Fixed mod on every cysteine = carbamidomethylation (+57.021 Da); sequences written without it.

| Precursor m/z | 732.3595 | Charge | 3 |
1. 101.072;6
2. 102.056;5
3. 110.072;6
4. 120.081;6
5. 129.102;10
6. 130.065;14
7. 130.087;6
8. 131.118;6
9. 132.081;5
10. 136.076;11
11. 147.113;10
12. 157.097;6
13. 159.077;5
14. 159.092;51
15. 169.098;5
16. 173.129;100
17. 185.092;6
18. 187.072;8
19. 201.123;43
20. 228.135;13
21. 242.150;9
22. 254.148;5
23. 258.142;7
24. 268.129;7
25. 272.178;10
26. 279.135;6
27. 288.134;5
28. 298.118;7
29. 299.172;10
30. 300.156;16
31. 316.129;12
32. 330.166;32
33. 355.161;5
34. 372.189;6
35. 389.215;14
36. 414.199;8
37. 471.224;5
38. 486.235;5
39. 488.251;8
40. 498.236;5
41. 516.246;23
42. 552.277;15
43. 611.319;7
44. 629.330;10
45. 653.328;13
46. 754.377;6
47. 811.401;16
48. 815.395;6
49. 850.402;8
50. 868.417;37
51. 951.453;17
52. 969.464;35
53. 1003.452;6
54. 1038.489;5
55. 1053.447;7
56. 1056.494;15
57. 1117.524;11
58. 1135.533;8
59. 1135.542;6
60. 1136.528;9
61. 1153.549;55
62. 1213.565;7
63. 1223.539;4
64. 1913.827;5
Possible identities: {"SLEWIGEINPSTGGTTYNQK": "near certain, 99%"}
Precursor error: +1.1 ppm | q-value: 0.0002 | Precursor neutral mass: 2194.057 Da | Stretches of unproven order: S1-L2, G6-E7, I8-N9, N18-Q19
Assigned peaks: 147.113 y1, 389.215 y3, 552.277 y4, 653.328 y5, 754.377 y6, 811.401 y7, 868.417 y8, 969.464 y9, 1056.494 y10, 1153.549 y11, 201.123 b2, 330.166 b3, 516.246 b4, 629.330 b5, 815.395 b7, 129.102 y1-H2O, 130.087 y1-NH3, 372.189 y3-NH3, 268.129 y4-NH3 2+, 850.402 y8-H2O, 951.453 y9-H2O, 1038.489 y10-H2O, 1135.533 y11-H2O, 1136.528 y11-NH3, 498.236 b4-H2O, 611.319 b5-H2O, 173.129 a2, 488.251 a4, 157.097 internal PS-CO, 159.077 internal TG, 185.092 internal PS, 187.072 internal GE, 228.135 internal IN, 288.134 internal EW-CO, 298.118 internal EW-H2O, 300.156 internal IGE, 316.129 internal EW, 414.199 internal GEIN, 486.235 internal EWIG, 101.072 imm(Q), 102.056 imm(E), 136.076 imm(Y), 159.092 imm(W)

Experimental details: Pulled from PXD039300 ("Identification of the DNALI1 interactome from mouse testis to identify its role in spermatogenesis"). Source organism: Mus musculus. Sample details: material: testis; genotype: wild type; treatment: anti-DNALI1 immunoprecipitation; extract: anti-DNALI1 immunoprecipitate; method: Orbitrap Fusion HCD DDA. Proteins were digested with trypsin. Multiply charged fragments may be listed at their singly charged m/z, since the data were charge-deconvoluted.